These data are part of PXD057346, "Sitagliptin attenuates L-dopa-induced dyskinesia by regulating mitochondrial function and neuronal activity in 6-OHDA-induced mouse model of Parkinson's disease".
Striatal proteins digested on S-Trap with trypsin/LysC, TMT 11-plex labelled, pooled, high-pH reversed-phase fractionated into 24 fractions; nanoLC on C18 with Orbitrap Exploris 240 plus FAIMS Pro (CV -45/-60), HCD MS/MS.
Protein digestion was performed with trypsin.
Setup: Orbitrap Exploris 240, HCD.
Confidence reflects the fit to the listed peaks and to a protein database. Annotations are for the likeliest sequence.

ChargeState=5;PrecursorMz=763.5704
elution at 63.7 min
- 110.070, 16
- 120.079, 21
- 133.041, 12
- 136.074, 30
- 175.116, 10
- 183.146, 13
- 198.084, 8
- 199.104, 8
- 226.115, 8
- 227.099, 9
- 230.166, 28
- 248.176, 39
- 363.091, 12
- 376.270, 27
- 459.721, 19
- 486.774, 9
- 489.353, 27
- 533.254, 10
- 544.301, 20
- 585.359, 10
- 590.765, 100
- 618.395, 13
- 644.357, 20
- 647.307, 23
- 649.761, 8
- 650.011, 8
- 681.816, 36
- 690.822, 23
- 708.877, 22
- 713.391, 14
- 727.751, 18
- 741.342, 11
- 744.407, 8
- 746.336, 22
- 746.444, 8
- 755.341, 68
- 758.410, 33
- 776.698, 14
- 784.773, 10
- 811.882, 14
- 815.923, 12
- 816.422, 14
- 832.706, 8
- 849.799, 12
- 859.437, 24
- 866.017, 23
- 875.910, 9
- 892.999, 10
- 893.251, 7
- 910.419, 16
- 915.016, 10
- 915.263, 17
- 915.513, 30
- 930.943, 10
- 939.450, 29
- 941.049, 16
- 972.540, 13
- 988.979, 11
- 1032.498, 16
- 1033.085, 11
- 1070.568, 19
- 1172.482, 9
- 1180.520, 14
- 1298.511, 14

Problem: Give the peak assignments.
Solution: 175.12 is y1 +R | 544.30 is y9^2+ | 644.36 is y11^2+ +TV | 708.88 is y12^2+ +E | 758.41 is y13^2+ +V | 815.92 is y14^2+ +D | 859.44 is y15^2+ +S | 939.45 is y16^2+ +C(+57.02) | 988.98 is y17^2+ +V | 1032.50 is y18^2+ +S | 459.72 is b7^2+ | 533.25 is b8^2+ +F | 1180.52 is b9 +D | 590.77 is b9^2+ | 647.31 is b10^2+ +I | 690.82 is b11^2+ +S | 755.34 is b12^2+ +E | 811.88 is b13^2+ +I | 875.91 is b14^2+ +Q | 744.41 is y6-NH3 | 972.54 is y8-H2O | 486.77 is y8-H2O^2+ | 1070.57 is y9-NH3 | 930.94 is y16-NH3^2+ | 681.82 is b11-H2O^2+ | 746.34 is b12-H2O^2+ | 910.42 is b15-H2O^2+ | 226.12 is int PQ | 363.09 is int C(+57.02)SD | 110.07 is imm(H) | 120.08 is imm(F) | 133.04 is imm(C(cam)) | 230.17 is whole tag | 816.42 is y14^2+ M+1

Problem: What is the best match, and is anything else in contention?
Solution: {"(+229.16)-RGSDASDFDISEIQSVC(+57.02)SDVETVPQTHRPVPR": "99%"}

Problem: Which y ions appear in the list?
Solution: y1, y9, y11, y12, y13, y14, y15, y16, y17 and y18.

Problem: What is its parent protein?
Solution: Dystonin (Dst, Q91ZU6), residues 7331 to 7362.

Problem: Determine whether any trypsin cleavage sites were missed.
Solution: 1: after R1.